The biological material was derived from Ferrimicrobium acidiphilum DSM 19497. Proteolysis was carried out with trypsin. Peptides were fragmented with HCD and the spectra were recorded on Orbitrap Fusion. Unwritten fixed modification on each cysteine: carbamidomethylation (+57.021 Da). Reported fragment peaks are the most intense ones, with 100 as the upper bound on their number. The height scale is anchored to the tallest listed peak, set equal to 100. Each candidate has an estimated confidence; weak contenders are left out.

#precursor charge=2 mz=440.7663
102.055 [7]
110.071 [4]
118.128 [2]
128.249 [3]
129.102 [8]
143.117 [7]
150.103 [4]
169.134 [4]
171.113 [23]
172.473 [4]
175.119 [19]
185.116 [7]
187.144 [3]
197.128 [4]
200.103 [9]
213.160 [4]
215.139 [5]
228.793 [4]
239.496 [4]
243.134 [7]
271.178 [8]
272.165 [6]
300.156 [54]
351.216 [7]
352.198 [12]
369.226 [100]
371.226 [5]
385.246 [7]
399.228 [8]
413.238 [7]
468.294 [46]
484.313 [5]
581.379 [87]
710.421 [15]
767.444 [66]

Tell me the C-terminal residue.
The residue is arginine (R).

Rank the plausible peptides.
  LGELVPPR (very strong, 99%)

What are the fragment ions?
- 102.055: immonium E
- 143.117: a_2
- 169.134: internal-VP-CO
- 171.113: b_2
- 175.119: y_1
- 197.128: internal-VP
- 213.160: internal-LV
- 215.139: internal-EL-CO
- 243.134: internal-EL
- 300.156: b_3
- 351.216: y_3-H2O
- 352.198: y_3-NH3
- 369.226: y_3
- 385.246: a_4
- 413.238: b_4
- 468.294: y_4
- 581.379: y_5
- 710.421: y_6
- 767.444: y_7